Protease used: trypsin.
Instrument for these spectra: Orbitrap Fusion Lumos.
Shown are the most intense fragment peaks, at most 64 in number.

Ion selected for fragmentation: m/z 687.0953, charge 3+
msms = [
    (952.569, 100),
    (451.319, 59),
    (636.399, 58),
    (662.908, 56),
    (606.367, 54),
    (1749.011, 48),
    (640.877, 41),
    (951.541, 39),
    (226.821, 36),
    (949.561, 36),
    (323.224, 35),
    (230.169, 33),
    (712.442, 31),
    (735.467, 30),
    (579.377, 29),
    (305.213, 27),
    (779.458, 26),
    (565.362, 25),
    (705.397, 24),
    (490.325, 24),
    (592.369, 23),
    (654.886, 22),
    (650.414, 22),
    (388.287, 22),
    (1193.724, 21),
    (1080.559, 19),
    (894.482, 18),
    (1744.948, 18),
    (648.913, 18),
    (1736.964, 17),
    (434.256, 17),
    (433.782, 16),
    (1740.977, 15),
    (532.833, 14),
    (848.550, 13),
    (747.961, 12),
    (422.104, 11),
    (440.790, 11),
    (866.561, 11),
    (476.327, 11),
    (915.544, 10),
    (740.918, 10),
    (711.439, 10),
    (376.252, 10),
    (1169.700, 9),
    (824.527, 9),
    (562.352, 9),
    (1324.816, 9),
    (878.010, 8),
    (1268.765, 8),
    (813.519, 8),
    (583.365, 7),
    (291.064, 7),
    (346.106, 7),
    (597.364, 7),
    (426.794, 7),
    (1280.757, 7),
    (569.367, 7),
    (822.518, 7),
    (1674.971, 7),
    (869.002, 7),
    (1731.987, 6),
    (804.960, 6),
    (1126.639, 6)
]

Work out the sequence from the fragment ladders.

The neutral mass of the precursor (m/z 687.0953, 3+) is 2058.264 Da.

y series, C-terminal end first, starting from the mass of water plus a proton (19.018):
y1 451.319: +432.301 = K(+304.21)
y2 565.362: +114.043 = N
y3 636.399: +71.037 = A
y4 735.467: +99.068 = V
y5 848.550: +113.083 = L/I
y 1193.724: +345.174 = an open gap
The last y ion falls 865.55 short of MH+, which corresponds to a gap that fits E + K(+304.21), after taking off the terminal +304.21 (order open)

For the b series, read from the N-terminus and start from a proton (1.007):
b1 434.256: +433.249 = E with the terminal +304.21
b2 866.561: +432.305 = K(+304.21)
b 1324.816: +458.255 = an open gap

These singly charged ions give only part of the sequence: [TMTpro]-EK[TMTpro][gap 345.174]LVANK[TMTpro]. L = Leu or Ile.

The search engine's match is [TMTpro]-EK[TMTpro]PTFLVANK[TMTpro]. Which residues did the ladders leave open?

The gap of 345.174 is PTF, calculated 345.169.
Calculated mass 2058.266 Da; observed 2058.264 Da.

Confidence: 99%
Labelled peaks:
| m/z | ion |
|---|---|
| 305.213 | tag ion |
| 433.782 | b2(2+) |
| 434.256 | b1 |
| 451.319 | y1 |
| 532.833 | b4(2+) |
| 565.362 | y2 |
| 597.364 | y8(2+) |
| 606.367 | b5(2+) |
| 636.399 | y3 |
| 662.908 | b6(2+) |
| 712.442 | b7(2+) |
| 735.467 | y4 |
| 747.961 | b8(2+) |
| 813.519 | y9(2+) |
| 848.550 | y5 |
| 866.561 | b2 |
| 1193.724 | y8 |
| 1324.816 | b6 |